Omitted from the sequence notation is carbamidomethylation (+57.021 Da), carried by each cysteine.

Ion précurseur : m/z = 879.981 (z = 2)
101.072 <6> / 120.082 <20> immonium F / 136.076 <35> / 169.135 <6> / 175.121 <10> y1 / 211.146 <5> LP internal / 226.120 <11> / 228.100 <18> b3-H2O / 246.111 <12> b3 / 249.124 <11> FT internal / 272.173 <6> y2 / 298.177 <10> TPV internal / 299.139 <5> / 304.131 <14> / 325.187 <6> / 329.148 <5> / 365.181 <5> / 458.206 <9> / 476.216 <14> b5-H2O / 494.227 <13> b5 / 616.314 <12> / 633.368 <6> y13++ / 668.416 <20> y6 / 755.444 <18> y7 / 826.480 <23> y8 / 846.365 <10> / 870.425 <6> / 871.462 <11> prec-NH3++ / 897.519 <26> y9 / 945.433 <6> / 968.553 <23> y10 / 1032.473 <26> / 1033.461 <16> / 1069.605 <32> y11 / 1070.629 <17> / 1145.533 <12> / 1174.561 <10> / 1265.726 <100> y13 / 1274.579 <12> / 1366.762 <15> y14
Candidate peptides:
- SSAFTPVTAAASPVSLPR [99%]
Modifications: none | Formula: C78H127N21O25 | Calculated monoisotopic mass: 1757.9312 Da | Protein match: DDB1- and CUL4-associated factor 1 (DCAF1, Q9Y4B6) | Protein positions: 884-901 | Observed mass: 1757.947 Da | Residues the ladder does not order: S1-A3, P6-V7, P13-L16

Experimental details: Sample species: Homo sapiens. The sample: method: Q Exactive, LC-MS/MS. Fragmentation: HCD.